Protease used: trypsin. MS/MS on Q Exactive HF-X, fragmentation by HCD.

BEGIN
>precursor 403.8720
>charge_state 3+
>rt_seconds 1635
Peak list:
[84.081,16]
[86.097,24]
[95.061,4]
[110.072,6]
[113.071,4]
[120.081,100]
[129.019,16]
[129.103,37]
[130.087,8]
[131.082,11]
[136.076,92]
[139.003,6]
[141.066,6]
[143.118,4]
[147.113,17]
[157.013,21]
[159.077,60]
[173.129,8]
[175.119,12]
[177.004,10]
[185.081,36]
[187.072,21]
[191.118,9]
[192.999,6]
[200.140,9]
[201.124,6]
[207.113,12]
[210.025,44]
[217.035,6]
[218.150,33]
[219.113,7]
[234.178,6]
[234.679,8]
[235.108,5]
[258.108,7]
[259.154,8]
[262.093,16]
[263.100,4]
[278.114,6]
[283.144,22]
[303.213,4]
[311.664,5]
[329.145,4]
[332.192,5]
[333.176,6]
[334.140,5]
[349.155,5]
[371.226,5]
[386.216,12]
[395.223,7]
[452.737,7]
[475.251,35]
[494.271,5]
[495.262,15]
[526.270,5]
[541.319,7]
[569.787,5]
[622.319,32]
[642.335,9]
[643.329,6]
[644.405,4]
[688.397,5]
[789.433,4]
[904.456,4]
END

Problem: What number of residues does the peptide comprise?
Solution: Number of residues: 10.

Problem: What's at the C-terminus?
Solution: The residue is lysine (K).

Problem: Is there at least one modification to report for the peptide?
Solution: No, none.

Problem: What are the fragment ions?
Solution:
- 147.113: y_1 +K
- 303.213: y_2 +R
- 541.319: y_4 +TH
- 688.397: y_5 +F
- 789.433: y_6 +T
- 395.223: y_6²⁺
- 904.456: y_7 +D
- 452.737: y_7²⁺
- 526.270: y_8²⁺ +F
- 569.787: y_9²⁺ +S
- 159.077: b_2 +AS
- 129.103: y_1-H2O
- 130.087: y_1-NH3
- 386.216: y_6-H2O²⁺
- 141.066: b_2-H2O
- 131.082: a_2
- 84.081: imm. K-NH3
- 110.072: imm. H
- 120.081: imm. F

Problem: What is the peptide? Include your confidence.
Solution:
1) ASFDTFTHRK (99%)

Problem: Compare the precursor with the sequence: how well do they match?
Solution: Calculated m/z 403.8719 implies an error of +0.3 ppm.

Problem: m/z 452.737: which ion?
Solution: Ion: y_7²⁺. m/z: 452.737. Corresponds to the last 7 residues (DTFTHRK), charge 2+.